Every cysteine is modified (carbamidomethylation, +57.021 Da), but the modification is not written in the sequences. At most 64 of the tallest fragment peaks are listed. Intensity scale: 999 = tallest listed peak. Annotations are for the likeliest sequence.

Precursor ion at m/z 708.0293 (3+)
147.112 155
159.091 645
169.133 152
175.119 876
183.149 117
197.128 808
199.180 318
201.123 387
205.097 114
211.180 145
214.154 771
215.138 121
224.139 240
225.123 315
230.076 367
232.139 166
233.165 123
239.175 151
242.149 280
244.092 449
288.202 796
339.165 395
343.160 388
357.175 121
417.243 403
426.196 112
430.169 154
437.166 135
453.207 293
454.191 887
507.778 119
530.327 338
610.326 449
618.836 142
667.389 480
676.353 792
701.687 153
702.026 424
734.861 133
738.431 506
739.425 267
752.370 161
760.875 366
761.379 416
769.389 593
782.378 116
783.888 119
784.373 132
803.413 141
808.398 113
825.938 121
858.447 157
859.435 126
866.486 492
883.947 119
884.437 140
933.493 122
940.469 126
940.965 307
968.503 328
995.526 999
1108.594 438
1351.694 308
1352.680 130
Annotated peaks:
* 159.091 = imm W
* 175.119 = y1
* 214.154 = a2
* 224.139 = b2-H2O
* 225.123 = b2-NH3
* 230.076 = int(ND)
* 242.149 = b2
* 244.092 = int(DQ)
* 288.202 = y2
* 339.165 = b3-NH3
* 343.160 = int(LND)
* 357.175 = int(DQI)
* 417.243 = y3
* 430.169 = int(WDQ)
* 453.207 = b4-H2O
* 454.191 = b4-NH3
* 530.327 = y4
* 610.326 = y10-NH3^2
* 618.836 = y10^2
* 667.389 = y5
* 676.353 = y11^2
* 701.687 = parent-H2O^3
* 702.026 = parent-NH3^3
* 738.431 = y6
* 752.370 = b6-H2O
* 760.875 = y12-NH3^2
* 761.379 = y12-NH3^2 isotope
* 769.389 = y12^2
* 825.938 = y13^2
* 866.486 = y7
* 940.469 = y15^2
* 940.965 = y15^2 isotope
* 995.526 = y8
* 1108.594 = y9
* 1351.694 = y11
Hits:
1. QLNDLWDQIEQAHLELR picked at isotope +1 | 0.90
PTMs: none
Formula: C93H145N27O30
Calculated monoisotopic mass: 2120.0651 Da
Share of listed intensity explained: 74%
Bond coverage: 14 of 16
Protein's organism: Homo sapiens
Neutral mass: 2121.066 Da (M+1 peak)

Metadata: The specimen is from Homo sapiens. Conditions of this sample: material: colon mucosal biopsy (sigmoid colon); clinical group: healthy; treatment: formalin-fixed paraffin-embedded; time: 0 min before stabilization; method: label-free nanoLC-MS/MS, Q Exactive Plus, positive HCD. Digestion was done with trypsin. Tandem mass spectra were obtained by HCD.